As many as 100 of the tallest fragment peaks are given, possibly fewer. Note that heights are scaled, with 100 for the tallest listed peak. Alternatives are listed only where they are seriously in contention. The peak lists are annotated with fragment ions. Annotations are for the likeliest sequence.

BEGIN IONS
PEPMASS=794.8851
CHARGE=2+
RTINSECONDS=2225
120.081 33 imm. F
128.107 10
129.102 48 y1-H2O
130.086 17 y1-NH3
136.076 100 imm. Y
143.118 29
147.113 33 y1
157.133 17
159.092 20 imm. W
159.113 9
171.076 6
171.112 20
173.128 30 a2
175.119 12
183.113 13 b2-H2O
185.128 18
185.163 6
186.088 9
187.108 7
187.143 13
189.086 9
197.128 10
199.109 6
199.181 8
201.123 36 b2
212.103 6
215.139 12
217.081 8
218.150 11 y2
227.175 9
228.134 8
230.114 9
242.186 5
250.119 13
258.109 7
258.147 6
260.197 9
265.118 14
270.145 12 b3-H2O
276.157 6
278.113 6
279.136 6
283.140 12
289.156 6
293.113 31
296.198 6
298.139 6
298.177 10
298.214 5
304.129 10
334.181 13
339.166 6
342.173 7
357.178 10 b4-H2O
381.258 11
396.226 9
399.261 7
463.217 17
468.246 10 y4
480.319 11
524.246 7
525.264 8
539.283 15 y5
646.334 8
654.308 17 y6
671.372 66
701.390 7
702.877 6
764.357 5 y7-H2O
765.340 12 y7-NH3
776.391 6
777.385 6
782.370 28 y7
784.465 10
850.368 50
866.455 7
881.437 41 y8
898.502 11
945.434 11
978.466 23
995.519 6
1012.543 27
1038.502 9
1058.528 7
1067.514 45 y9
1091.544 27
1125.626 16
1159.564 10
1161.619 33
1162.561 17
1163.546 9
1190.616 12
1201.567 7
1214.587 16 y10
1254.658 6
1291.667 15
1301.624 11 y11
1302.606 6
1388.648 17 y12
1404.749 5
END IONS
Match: VTSSFWVQDASYAK
Est. probability: 99%
Calculated mass: 1587.7569 Da
Mass error: -0.8 ppm
Matched intensity: 39%
Neutral mass: 1587.756 Da

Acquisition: Cleavage enzyme: trypsin. Acquisition: HCD on Q Exactive HF.